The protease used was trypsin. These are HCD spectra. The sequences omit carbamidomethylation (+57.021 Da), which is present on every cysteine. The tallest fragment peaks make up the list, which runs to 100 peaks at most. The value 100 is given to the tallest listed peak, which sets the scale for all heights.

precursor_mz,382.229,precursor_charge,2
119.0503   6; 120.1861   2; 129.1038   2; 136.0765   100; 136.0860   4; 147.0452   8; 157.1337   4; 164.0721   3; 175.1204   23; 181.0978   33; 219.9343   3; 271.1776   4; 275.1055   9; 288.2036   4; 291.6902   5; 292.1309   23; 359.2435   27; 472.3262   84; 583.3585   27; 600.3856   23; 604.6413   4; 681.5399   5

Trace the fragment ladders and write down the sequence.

The precursor at m/z 382.229, charge 2+, has a neutral mass of 762.443 Da.

y-ion series, C-terminus onward, starting at 19.018 (water plus a proton):
y1 175.1204: +156.1026 = R
y2 288.2036: +113.0832 = L/I
y3 359.2435: +71.0399 = A
y4 472.3262: +113.0827 = L/I
y5 600.3856: +128.0594 = Q
Subtract the last y ion from the whole peptide (MH+): 163.07 = Y

The peptide assignment is YQIAIR, for which the calculated mass is 762.439 Da. Note that the steps do not separate L from I.

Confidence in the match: very likely, 85%
Alternatives: YQLALR (long shot, 15%)
Peak identities (top candidate): immonium Y = 136.08, y4 = 472.33, y3 = 359.24, y5-NH3 = 583.36, y5 = 600.39, b2 = 292.13, y1 = 175.12, b2-NH3 = 275.11, y2 = 288.20, y2-NH3 = 271.18